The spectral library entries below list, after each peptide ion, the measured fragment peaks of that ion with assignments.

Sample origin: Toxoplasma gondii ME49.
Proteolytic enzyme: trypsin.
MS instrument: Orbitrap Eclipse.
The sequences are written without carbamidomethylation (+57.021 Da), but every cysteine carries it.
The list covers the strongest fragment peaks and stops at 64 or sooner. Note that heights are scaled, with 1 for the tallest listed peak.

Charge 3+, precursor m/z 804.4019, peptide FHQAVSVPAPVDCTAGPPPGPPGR
110.071: 0.052 imm H
120.081: 0.051 imm F
127.086: 0.056 GP-CO internal
129.102: 0.096
136.075: 0.160
147.113: 0.060
151.655: 0.050
155.081: 0.047 GP internal
169.134: 0.137 VP-CO internal
175.119: 0.083 y1+
181.523: 0.087
197.128: 0.061 VP internal
217.084: 0.047
245.376: 0.047
285.136: 0.128 b2+
290.664: 0.059 y6++
304.161: 0.089
312.157: 0.287 PVD internal
319.198: 0.056
329.186: 0.093
339.191: 0.222 y7++
368.193: 0.060
387.719: 0.263 y8++
413.193: 0.134 b3+
426.248: 0.123 y4+
480.250: 0.118 PAPVD internal
484.229: 0.100 b4+
517.776: 0.066 b10++
555.306: 0.078 a5+
580.321: 0.342 y6+
583.299: 0.269 b5+
626.252: 0.062
652.322: 0.189 b6-H2O+
660.351: 0.063 y7-NH3+
670.338: 0.106 b6+
677.375: 0.373 y7+
723.402: 0.063
737.861: 0.099 y15++
747.365: 0.102
751.388: 0.435 b7-H2O+
762.367: 0.073
769.401: 0.286 b7+
772.395: 0.120
774.427: 0.851 y8+
781.375: 0.123
831.450: 1.000 y9+
846.438: 0.065
876.456: 0.074
902.488: 0.387 y10+
917.464: 0.091
937.493: 0.271 b9+
944.407: 0.125
985.434: 0.068
1003.531: 0.228 y11+
1004.506: 0.084
1047.513: 0.080
1057.486: 0.073
1148.575: 0.131
1163.562: 0.157 y12+
1175.626: 0.090
1228.556: 0.137
1278.592: 0.230 y13+
1290.641: 0.104
1474.717: 0.067 y15+
Match confidence: 0.99

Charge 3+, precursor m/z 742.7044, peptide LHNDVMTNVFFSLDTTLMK
110.071: 0.053 imm H
120.080: 0.920 imm F
129.102: 0.100 y1-H2O+
147.112: 0.088 y1+
175.119: 0.061
185.091: 0.184
204.134: 0.061
207.112: 0.066 FS-CO internal
213.159: 0.058
235.106: 0.068 FS internal
251.150: 0.109 b2+
256.128: 0.186
267.148: 0.135 FF-CO internal
278.152: 0.145 y2+
295.143: 0.057 FF internal
327.166: 0.136
329.143: 0.061 NDV internal
342.174: 0.057
367.135: 0.064 HND internal
391.237: 0.075 y3+
398.204: 0.071
413.202: 0.098
454.205: 0.134 b8-H2O++
463.214: 0.125 b8++
480.217: 0.119 b4+
492.285: 0.133 y4+
498.747: 0.061
512.742: 0.130 b9++
519.263: 0.057 y9-H2O++
551.293: 0.074 a5+
579.287: 0.376 b5+
593.328: 0.167 y5+
597.300: 0.060
613.315: 0.128
682.324: 0.076
708.359: 0.370 y6+
710.328: 0.361 b6+
725.356: 0.092
765.442: 0.097
765.942: 0.125
776.355: 0.110
778.395: 0.070
784.370: 0.068
793.366: 0.202 b7-H2O+
811.369: 0.200 b7+
821.442: 0.356 y7+
880.915: 0.072
890.452: 0.078 y8-H2O+
905.998: 0.079
907.414: 0.234 b8-H2O+
908.468: 0.886 y8+
925.418: 0.826 b8+
957.472: 0.067
996.506: 0.067
1006.460: 0.101 b9-H2O+
1024.483: 0.763 b9+
1055.539: 1.000 y9+
1171.551: 0.199 b10+
1172.574: 0.087
1184.598: 0.094 y10-H2O+
1202.607: 0.680 y10+
1301.659: 0.070 y11+
1387.655: 0.065 b12-H2O+
1529.856: 0.103
Match confidence: 0.99

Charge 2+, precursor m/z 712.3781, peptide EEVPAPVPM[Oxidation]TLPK
97.209: 0.054
110.071: 0.125
120.081: 0.065
129.102: 0.165 y1-H2O+
130.403: 0.077
136.076: 0.294
141.102: 0.238 PA-CO internal
143.081: 0.169
169.097: 0.341 PA internal
169.133: 0.227 VP-CO internal
175.119: 0.146
197.129: 0.169 VP internal
220.518: 0.089
231.098: 0.248 a2+
241.081: 0.202 b2-H2O+
244.166: 0.182 y2+
259.093: 0.708 b2+
266.158: 0.142
286.104: 0.107
351.696: 0.134 y6++
439.227: 0.101
449.759: 0.456 y8++
459.225: 0.123 PM[Oxidation]TL internal
473.238: 0.119
529.289: 0.135
533.801: 0.131 y10++
638.386: 0.222 y6-CH4SO+
702.387: 1.000 y6+
793.906: 0.112
801.444: 0.106 y7+
823.429: 0.112
834.502: 0.295
898.508: 0.944 y8+
945.466: 0.134
969.549: 0.181 y9+
1002.597: 0.438 y10-CH4SO+
1066.594: 0.703 y10+
Match confidence: 0.99

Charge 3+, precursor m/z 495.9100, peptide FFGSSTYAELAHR
103.054: 0.025
110.071: 0.099 imm H
120.080: 1.000 imm F
129.102: 0.158
136.075: 0.179 imm Y
143.081: 0.027
143.118: 0.042
147.113: 0.049
159.091: 0.030
171.076: 0.030
173.130: 0.025
175.119: 0.155 y1+
177.102: 0.027 FG-CO internal
181.495: 0.029
183.112: 0.041
183.149: 0.040
185.092: 0.031
188.103: 0.034
201.123: 0.038
205.096: 0.063 FG internal
207.113: 0.030
213.086: 0.027
214.084: 0.032
230.113: 0.106
237.123: 0.035 TY-CO internal
251.151: 0.030
258.108: 0.030
265.119: 0.028 TY internal
267.149: 0.297 a2+
292.130: 0.025 FGS internal
295.146: 0.072 b2+
297.120: 0.044
312.178: 0.063 y2+
315.132: 0.055
317.147: 0.056
333.150: 0.030
334.139: 0.031
355.160: 0.041
383.216: 0.160 y3+
430.226: 0.046 y7++
460.182: 0.027
462.200: 0.042
477.824: 0.030
480.746: 0.041 y8++
514.788: 0.069
515.282: 0.032
524.267: 0.048 y9++
532.817: 0.030
549.360: 0.035
571.331: 0.079
572.348: 0.025
578.281: 0.025
596.295: 0.059 y11++
625.343: 0.259 y5+
635.334: 0.033
670.327: 0.026
679.345: 0.025
696.381: 0.481 y6+
837.417: 0.071
859.445: 0.335 y7+
960.490: 0.108 y8+
1047.530: 0.055 y9+
1058.500: 0.027
1134.556: 0.029 y10+
Match confidence: 0.99